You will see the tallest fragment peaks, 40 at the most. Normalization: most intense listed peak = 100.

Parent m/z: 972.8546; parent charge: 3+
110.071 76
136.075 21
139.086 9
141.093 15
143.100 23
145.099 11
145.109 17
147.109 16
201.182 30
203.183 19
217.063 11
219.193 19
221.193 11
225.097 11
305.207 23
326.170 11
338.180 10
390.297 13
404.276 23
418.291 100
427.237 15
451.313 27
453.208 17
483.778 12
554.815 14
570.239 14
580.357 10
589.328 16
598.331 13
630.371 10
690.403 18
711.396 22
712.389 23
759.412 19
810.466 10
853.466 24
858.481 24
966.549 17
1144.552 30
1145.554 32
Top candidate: [+304.2054]-LPDEVLHSIDPLDEDLVMEK[+304.2054] via the M+1 peak (0.99)
Chemical formula: C115[13C]14H211N29[15N]2O42S
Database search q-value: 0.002
Protein match: CRISPR-associated protein Csc2 (MAE_30710, B0JKV4)
Protein positions: 246-265
Organism: Microcystis aeruginosa
Stretches of unproven order: P2-D3, L6-H7, I9-D10, P11-L16
Interpreted peaks:
110.071 → immonium H
225.097 → internal-HS
326.170 → internal-IDP
338.180 → internal-LHS
390.297 → a1
418.291 → b1
451.313 → y1
453.208 → internal-HSID
554.815 → b7++
570.239 → internal-PLDED
580.357 → y2
589.328 → b8-H2O++
598.331 → b8++
630.371 → b3
711.396 → y3
712.389 → b10++
759.412 → b4
810.466 → y4
858.481 → b5

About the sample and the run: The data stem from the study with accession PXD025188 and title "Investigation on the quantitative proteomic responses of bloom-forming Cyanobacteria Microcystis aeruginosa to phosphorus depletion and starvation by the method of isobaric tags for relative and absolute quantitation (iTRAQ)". Species of origin: Microcystis aeruginosa. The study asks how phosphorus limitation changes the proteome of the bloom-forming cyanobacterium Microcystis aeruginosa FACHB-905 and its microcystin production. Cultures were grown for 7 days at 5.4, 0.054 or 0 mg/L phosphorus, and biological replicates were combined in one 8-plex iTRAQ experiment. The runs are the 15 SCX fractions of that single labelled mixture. Sample conditions: strain: FACHB-905; material: cells; medium: BG-11 with varied phosphorus; time: 7 days; mixed conditions: phosphorus 5.4 mg/L (2 replicates), 0.054 mg/L (3 replicates), 0 mg/L (3 replicates); fraction: SCX fraction 9. Protein digestion was performed with trypsin. The fragmentation method was HCD, and the measurements were made on Q Exactive HF.